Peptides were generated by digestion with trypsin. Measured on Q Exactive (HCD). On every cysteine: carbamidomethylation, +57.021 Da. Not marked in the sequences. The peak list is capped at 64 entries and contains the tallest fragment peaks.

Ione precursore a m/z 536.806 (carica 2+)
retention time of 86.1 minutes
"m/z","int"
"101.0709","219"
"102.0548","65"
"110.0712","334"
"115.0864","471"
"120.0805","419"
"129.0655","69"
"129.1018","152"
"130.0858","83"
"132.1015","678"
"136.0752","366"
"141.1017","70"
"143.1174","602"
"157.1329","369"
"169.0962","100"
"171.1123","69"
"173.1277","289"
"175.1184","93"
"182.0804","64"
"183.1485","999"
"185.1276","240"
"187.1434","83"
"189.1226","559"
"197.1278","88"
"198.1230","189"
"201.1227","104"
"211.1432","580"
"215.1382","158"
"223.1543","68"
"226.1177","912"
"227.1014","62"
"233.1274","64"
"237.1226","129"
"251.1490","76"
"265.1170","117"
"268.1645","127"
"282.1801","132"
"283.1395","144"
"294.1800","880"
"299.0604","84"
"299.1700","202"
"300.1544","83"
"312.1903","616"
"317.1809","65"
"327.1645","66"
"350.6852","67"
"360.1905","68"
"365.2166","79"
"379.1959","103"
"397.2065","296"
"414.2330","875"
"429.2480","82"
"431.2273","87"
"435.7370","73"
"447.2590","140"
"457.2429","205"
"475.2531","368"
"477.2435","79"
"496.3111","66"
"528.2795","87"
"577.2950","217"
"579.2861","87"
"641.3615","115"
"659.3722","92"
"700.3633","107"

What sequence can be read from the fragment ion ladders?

The precursor at m/z 536.806, charge 2+, has a neutral mass of 1071.597 Da.

We read the y series from the C-terminus, starting from water plus a proton (19.018):
y1 132.1015: +113.0837 = L/I
y2 189.1226: +57.0211 = G
y3 317.1809: +128.0583 = Q
y4 414.2330: +97.0521 = P
y5 577.2950: +163.0620 = Y
Subtract the last y ion from the whole peptide (MH+): 495.31 = an unassigned stretch

For the b series, read from the N-terminus and start from a proton (1.007):
b2 185.1276: +184.1203 = tentatively A + L/I, order unknown
b3 282.1801: +97.0525 = P
b5 496.3111: +214.1310 = tentatively L/I + T, order unknown
b6 659.3722: +163.0611 = Y

Combined: {184.1203}P{214.1310}YPQGL. These steps give only the mass of each gap. Each L may be isoleucine.

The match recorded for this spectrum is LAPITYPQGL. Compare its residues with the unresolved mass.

LA weighs 184.121, for the gap of 184.1203.
IT weighs 214.132, for the gap of 214.1310.
Calculated mass 1071.596 Da; observed 1071.597 Da.

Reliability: 0.99
Peaks accounted for: 132.1015 (y(1)), 189.1226 (y(2)), 317.1809 (y(3)), 414.2330 (y(4)), 577.2950 (y(5)), 185.1276 (b(2)), 282.1801 (b(3)), 496.3111 (b(5)), 659.3722 (b(6)), 171.1123 (y(2)-18), 299.1700 (y(3)-18), 300.1544 (y(3)-17), 397.2065 (y(4)-17), 641.3615 (b(6)-18), 157.1329 (a(2)), 283.1395 (int PQG), 294.1800 (int PIT-18), 312.1903 (int PIT), 475.2531 (int PITY), 700.3633 (int PITYPQ), 101.0709 (imm. Q), 136.0752 (imm. Y)